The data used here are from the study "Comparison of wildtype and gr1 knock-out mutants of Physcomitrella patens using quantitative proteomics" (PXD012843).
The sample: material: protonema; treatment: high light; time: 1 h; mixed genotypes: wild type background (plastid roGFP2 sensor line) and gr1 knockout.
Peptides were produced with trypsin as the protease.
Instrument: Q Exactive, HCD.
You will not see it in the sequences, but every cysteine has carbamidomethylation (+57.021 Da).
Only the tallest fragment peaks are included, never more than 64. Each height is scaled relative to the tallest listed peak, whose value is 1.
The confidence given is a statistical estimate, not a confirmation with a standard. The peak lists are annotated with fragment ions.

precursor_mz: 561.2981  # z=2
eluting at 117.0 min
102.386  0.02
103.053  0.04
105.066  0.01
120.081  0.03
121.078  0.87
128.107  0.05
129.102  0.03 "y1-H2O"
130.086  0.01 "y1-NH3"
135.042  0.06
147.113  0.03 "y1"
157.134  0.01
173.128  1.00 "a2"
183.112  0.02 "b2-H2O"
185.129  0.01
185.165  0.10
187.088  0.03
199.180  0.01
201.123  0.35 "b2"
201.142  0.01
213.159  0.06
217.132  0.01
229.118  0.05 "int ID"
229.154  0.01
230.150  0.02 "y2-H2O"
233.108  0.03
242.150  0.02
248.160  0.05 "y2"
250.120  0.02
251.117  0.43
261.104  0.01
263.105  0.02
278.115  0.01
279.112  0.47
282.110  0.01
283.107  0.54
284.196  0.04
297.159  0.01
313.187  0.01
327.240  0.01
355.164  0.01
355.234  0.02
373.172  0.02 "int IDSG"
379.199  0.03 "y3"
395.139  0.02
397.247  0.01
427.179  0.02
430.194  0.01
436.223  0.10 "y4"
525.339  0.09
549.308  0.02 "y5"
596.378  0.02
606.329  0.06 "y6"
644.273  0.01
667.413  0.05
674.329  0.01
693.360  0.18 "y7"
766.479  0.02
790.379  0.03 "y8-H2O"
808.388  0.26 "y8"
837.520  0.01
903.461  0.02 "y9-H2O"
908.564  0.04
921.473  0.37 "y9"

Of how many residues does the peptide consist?
It has 11 residues.

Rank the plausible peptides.
SIIDSGIGMTK - 0.99